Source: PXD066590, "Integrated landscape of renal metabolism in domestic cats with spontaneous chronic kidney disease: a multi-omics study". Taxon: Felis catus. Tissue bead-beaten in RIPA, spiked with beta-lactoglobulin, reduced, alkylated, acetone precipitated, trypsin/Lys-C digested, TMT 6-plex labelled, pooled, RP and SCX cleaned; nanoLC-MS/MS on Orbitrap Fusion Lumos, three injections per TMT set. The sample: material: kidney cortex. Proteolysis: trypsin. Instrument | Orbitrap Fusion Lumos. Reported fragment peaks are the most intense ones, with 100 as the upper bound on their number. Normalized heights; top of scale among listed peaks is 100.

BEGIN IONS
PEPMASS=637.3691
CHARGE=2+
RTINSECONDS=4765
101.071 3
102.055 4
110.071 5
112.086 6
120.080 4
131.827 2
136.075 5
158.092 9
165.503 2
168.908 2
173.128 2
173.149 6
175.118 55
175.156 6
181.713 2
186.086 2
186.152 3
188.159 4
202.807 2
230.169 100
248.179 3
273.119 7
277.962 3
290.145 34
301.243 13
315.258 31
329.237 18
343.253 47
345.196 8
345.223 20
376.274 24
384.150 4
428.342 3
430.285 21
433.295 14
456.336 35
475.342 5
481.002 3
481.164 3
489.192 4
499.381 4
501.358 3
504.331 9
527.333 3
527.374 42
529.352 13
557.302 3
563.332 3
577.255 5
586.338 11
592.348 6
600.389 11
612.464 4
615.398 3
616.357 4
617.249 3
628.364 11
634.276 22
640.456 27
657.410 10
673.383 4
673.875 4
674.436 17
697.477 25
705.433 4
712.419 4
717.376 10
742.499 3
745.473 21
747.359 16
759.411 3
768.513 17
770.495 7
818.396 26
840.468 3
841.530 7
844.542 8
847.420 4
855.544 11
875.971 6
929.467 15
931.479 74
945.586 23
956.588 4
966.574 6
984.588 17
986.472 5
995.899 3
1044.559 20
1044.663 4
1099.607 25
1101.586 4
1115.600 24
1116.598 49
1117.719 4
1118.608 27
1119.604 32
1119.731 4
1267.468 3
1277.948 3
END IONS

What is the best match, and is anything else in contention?
[TMT6plex]-ILAIGASEDR
Confidence: firm, 99%

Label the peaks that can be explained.
230.169 (cleaved tag), 931.479 (y9), 175.118 (y1), 343.253 (b1), 527.374 (b3), 456.336 (b2), 290.145 (y2), 315.258 (a1), 640.456 (b4), 818.396 (y8), 697.477 (b5), 1099.607 (b9), 634.276 (y6), 768.513 (b6), 984.588 (b8), 747.359 (y7), 628.364 (precursor-H2O^2+), 855.544 (b7), 158.092 (y1-NH3), 273.119 (y2-NH3), 966.574 (b8-H2O), 112.086 (imm. R-NH3), 577.255 (y5), 102.055 (imm. E), 612.464 (a4), 956.588 (a8), 489.192 (y4-NH3), 499.381 (a3), 617.249 (y6-NH3), 428.342 (a2)

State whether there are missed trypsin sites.
No.